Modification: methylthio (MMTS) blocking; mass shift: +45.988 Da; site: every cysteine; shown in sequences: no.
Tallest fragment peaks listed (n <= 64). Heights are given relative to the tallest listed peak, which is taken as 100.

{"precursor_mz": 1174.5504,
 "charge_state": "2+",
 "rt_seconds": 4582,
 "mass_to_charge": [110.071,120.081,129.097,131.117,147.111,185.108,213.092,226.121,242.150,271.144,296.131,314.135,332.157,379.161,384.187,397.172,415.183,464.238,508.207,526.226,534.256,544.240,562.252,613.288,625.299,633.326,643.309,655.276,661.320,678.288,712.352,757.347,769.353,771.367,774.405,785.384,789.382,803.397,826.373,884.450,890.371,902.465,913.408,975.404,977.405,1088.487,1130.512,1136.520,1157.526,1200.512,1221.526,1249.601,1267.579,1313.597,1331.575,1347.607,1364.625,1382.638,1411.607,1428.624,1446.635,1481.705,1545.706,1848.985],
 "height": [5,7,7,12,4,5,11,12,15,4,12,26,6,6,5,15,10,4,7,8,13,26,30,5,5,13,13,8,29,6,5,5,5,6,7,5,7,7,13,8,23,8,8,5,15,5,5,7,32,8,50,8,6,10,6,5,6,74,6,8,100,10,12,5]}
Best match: IQPDTTFVPQPFSPDM[Oxidation]FHLD [0.90]
Formula: C108H154N24O33S
Monoisotopic mass: 2347.0831 Da
Intensity explained: 66%
Cleavages seen: 8 of 19
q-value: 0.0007
Measured neutral mass: 2347.086 Da
Order taken from the database: I1-Q2, P3-F7, P9-Q10, P11-F12, P14-D15, M16-F17, H18-D20
Peak assignments: y12 = 1446.635, y12-CH4SO = 1382.638, y10 = 1221.526, y10-CH4SO = 1157.526, internal-PDTTF = 562.252, internal-PDTTFV = 661.320, internal-PFSPD = 544.240, internal-PDT = 314.135, y7 = 890.371, y8 = 977.405, b2 = 242.150, y7-CH4SO = 826.373, y13 = 1545.706, internal-PDTT = 415.183, y13-CH4SO = 1481.705, y12-H2O = 1428.624, b8-H2O = 884.450, b8 = 902.465, y8-CH4SO = 913.408, immonium F = 120.081, b7 = 803.397, y5 = 678.288, y11-H2O = 1331.575, b7-H2O = 785.384, immonium H = 110.071, y3 = 384.187

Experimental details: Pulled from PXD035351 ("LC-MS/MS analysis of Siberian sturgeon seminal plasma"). The sample is from Acipenser baerii. Sample conditions: material: seminal plasma; treatment: LH-RH injection. Peptides were generated by digestion with trypsin. Instrument used: Orbitrap Exploris 480.